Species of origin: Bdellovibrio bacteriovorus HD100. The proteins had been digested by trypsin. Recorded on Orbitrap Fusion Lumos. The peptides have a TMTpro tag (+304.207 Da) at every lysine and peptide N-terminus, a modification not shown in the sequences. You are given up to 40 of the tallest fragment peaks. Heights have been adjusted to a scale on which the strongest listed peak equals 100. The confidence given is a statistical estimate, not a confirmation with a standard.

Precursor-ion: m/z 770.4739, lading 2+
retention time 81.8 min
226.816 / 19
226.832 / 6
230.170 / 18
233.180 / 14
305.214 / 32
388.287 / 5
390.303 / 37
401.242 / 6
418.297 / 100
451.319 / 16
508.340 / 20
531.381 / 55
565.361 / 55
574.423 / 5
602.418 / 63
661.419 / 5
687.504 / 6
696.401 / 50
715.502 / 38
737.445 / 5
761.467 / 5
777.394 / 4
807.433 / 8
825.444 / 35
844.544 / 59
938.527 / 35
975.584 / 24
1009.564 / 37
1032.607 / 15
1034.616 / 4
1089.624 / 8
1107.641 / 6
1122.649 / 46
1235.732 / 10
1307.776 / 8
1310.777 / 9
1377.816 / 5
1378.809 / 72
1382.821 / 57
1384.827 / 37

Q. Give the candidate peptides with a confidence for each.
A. ILALEMGGK [99%]

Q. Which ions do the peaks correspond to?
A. [(418.297, "b1"), (602.418, "b3"), (844.544, "b5"), (531.381, "b2"), (565.361, "y3"), (696.401, "y4"), (1122.649, "y8"), (715.502, "b4"), (390.303, "a1"), (1009.564, "y7"), (938.527, "y6"), (825.444, "y5"), (305.214, "intact tag"), (975.584, "b6"), (508.340, "y2"), (451.319, "y1"), (1032.607, "b7"), (1089.624, "b8"), (807.433, "y5-H2O"), (687.504, "a4"), (574.423, "a3"), (761.467, "prec-H2O^2+")]